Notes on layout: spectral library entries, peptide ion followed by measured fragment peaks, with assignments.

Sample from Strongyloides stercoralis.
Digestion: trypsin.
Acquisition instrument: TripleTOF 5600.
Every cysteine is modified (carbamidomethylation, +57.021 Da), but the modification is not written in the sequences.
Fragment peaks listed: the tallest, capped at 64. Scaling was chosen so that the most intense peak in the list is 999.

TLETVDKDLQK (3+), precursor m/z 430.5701
101.07 | 49 [Imm-Q]; 102.05 | 49 [Imm-E]; 129.10 | 87 [y1-H2O]; 130.09 | 53 [y1-NH3]; 136.08 | 52;
143.12 | 44; 147.11 | 58 [y1]; 173.09 | 33; 173.13 | 39; 187.15 | 605 [a2];
201.09 | 52; 201.12 | 53 [internal TV]; 208.96 | 44; 213.09 | 48; 215.14 | 259 [b2];
231.10 | 40; 244.13 | 44 [internal DK]; 258.14 | 40 [y2-NH3]; 275.17 | 41 [y2]; 288.20 | 51;
320.92 | 36; 388.25 | 37; 388.27 | 52; 424.58 | 36; 471.29 | 49;
503.27 | 65; 503.29 | 67; 529.30 | 59; 538.76 | 40; 538.78 | 121;
546.29 | 57; 559.29 | 35; 594.82 | 106 [y10++]; 631.38 | 149 [y5]; 659.35 | 44;
659.38 | 198; 670.30 | 87; 688.32 | 47; 697.38 | 35; 697.39 | 46;
746.38 | 100; 746.41 | 140 [y6]; 746.43 | 79; 783.38 | 40; 783.40 | 36;
801.39 | 48; 801.41 | 43; 845.45 | 37; 845.46 | 45; 845.47 | 112 [y7];
845.49 | 72; 859.56 | 41; 860.49 | 70; 929.45 | 34; 929.48 | 36 [y8-NH3];
946.51 | 58; 946.53 | 111 [y8]; 946.53 | 51; 946.56 | 42; 1039.53 | 44;
1057.56 | 353 [y9-H2O]; 1075.57 | 999 [y9]; 1170.64 | 36 [y10-H2O]; 1188.67 | 235 [y10]
Match probability: 0.99

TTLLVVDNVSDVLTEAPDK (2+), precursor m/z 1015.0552
204.09 | 134; 262.14 | 201 [y2]; 268.16 | 146; 284.15 | 146; 298.17 | 295 [b3-H2O];
298.19 | 295; 316.18 | 321 [b3]; 359.20 | 548 [y3]; 401.28 | 112; 411.26 | 112 [b4-H2O];
429.28 | 367 [b4]; 430.24 | 472; 510.34 | 236; 514.23 | 118; 514.27 | 130;
528.32 | 142; 528.34 | 425 [b5]; 530.29 | 163; 547.22 | 124; 559.29 | 318;
599.29 | 140; 612.27 | 135; 623.35 | 126; 628.34 | 135; 630.27 | 134;
660.31 | 270 [y6]; 671.30 | 118; 718.38 | 140; 773.41 | 249 [y7]; 775.39 | 157;
810.38 | 134; 812.42 | 157; 814.36 | 185; 856.47 | 118 [b8]; 889.45 | 112;
906.48 | 319; 937.45 | 140; 955.52 | 134 [y18-H2O++]; 955.58 | 156; 963.01 | 295;
987.52 | 226 [y9]; 1006.01 | 258; 1019.57 | 293; 1054.56 | 147; 1074.53 | 454 [y10];
1074.55 | 297; 1132.68 | 141; 1158.56 | 112; 1174.62 | 134; 1215.61 | 207;
1256.66 | 163 [b12]; 1287.63 | 228 [y12]; 1287.68 | 252; 1326.61 | 134; 1384.64 | 120 [y13-H2O];
1402.62 | 181; 1402.66 | 585 [y13]; 1402.73 | 407; 1482.76 | 118; 1483.77 | 179;
1501.68 | 160; 1501.73 | 568 [y14]; 1501.78 | 999; 1581.85 | 124 [b15-H2O]
Match probability: 0.90

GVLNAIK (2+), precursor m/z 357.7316
129.10 | 333 [a2]; 130.09 | 14 [y1-NH3]; 147.11 | 42 [y1]; 157.10 | 104 [b2]; 185.13 | 10 [internal AI];
186.09 | 16 [internal NA]; 211.11 | 11; 228.13 | 126 [internal LN]; 246.16 | 24; 254.15 | 13;
256.16 | 19; 260.20 | 59 [y2]; 270.18 | 16 [b3]; 271.18 | 12; 281.16 | 13;
299.17 | 246 [internal LNA]; 327.20 | 20 [internal VLN]; 331.24 | 60 [y3]; 367.23 | 21; 375.20 | 16;
384.26 | 34; 412.26 | 30; 428.25 | 32 [y4-NH3]; 445.28 | 197 [y4]; 523.33 | 10;
540.36 | 11; 541.34 | 17 [y5-NH3]; 558.36 | 999 [y5]; 558.37 | 22; 561.26 | 27;
714.46 | 27 [precursor]
Match probability: 0.99

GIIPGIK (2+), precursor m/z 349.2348
143.12 | 241 [a2]; 147.11 | 27 [y1]; 155.08 | 57 [internal PG]; 171.11 | 102 [b2]; 211.15 | 12 [internal IP];
239.18 | 15; 240.17 | 39; 260.20 | 51 [y2]; 268.17 | 127 [internal IPG]; 284.20 | 62 [b3];
286.18 | 19; 317.22 | 99 [y3]; 353.26 | 36 [a4]; 381.24 | 11; 381.25 | 30 [b4];
396.26 | 18 [y4-H2O]; 414.27 | 999 [y4]; 509.35 | 88; 527.36 | 992 [y5]; 697.45 | 17;
697.48 | 17
Match probability: 0.98

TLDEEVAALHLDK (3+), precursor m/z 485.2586
129.11 | 120; 136.07 | 100; 187.14 | 655 [a2]; 187.15 | 408; 215.14 | 450 [b2];
217.07 | 162; 217.09 | 222; 227.18 | 203; 245.08 | 244; 251.15 | 141;
258.16 | 106; 259.10 | 145; 262.14 | 120 [y2]; 316.16 | 100; 364.15 | 106;
374.12 | 548 [internal DEE]; 374.14 | 105; 388.25 | 222; 393.22 | 100; 401.20 | 102;
427.19 | 146; 476.24 | 146; 480.24 | 101; 506.32 | 116; 512.28 | 488 [y4];
527.25 | 125; 543.28 | 262; 562.80 | 160 [y10++]; 588.27 | 181; 611.33 | 120;
614.34 | 570; 614.37 | 390; 615.27 | 100; 617.38 | 115; 620.29 | 144;
625.36 | 226 [y5]; 625.39 | 140; 627.39 | 151; 633.28 | 206; 652.32 | 100;
661.32 | 100; 672.38 | 140; 676.87 | 120 [y12++]; 692.41 | 125; 696.38 | 184;
696.42 | 346; 703.40 | 806; 704.35 | 100; 727.41 | 101; 727.43 | 531;
727.46 | 529; 741.38 | 111; 767.41 | 160; 767.45 | 979 [y7]; 840.53 | 166;
866.51 | 364 [y8]; 866.55 | 160; 969.54 | 775; 969.63 | 145; 970.49 | 231;
995.55 | 400 [y9]; 1125.63 | 100; 1239.62 | 999 [y11]; 1240.66 | 260
Match probability: 0.99